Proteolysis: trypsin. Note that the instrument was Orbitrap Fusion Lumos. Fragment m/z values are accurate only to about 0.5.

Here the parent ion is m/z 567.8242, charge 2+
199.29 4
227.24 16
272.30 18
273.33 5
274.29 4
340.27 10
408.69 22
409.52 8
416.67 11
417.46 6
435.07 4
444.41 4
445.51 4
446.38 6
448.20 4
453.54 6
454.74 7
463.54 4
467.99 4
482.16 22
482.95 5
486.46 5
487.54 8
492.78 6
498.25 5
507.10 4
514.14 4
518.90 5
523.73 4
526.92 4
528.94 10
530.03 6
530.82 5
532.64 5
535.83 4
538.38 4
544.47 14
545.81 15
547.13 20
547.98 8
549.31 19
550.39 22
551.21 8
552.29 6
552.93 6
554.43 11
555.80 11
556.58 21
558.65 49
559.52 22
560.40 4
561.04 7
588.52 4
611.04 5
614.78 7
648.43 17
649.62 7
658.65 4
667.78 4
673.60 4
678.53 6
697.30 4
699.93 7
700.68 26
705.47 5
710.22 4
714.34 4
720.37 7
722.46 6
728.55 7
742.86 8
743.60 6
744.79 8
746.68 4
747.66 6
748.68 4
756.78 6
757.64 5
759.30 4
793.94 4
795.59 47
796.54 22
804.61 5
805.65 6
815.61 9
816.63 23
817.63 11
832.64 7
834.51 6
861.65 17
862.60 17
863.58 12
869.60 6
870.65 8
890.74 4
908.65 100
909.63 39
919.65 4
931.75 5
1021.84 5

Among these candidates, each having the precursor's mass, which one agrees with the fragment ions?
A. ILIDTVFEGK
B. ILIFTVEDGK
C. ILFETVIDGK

B. A count of matched b and y ions gives 8 for A, 14 for B and 7 for C.

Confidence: 99%
Assigned peaks: 199.29 = a_2; 227.24 = b_2; 340.27 = b_3; 448.20 = y_4; 487.54 = b_4; 558.65 = parent-H2O²⁺; 588.52 = b_5; 648.43 = y_6; 649.62 = y_6+i; 795.59 = y_7; 796.54 = y_7+i; 816.63 = b_7; 817.63 = b_7+i; 908.65 = y_8; 909.63 = y_8+i; 931.75 = b_8